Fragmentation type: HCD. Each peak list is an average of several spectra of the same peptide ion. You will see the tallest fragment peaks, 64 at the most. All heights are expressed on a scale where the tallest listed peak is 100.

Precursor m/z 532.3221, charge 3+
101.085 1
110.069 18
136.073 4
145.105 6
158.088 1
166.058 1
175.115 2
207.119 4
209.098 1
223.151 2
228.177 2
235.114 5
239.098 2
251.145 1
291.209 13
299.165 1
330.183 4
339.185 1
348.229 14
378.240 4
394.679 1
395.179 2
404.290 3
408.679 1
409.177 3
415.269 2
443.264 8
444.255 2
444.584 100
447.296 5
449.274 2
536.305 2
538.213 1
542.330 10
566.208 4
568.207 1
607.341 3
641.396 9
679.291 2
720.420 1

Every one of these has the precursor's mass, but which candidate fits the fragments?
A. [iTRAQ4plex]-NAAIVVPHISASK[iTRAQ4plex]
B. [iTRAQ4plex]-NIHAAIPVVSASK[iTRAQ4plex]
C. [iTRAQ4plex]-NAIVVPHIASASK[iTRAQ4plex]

[iTRAQ4plex]-NAIVVPHIASASK[iTRAQ4plex], labeled C.

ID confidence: 99%
Assignments: 110.069 imm H; 145.105 cleaved tag; 291.209 y1; 330.183 b2; 378.240 y2; 415.269 a3; 443.264 b3; 449.274 y3; 536.305 y4; 542.330 b4; 607.341 y5; 641.396 b5; 720.420 y6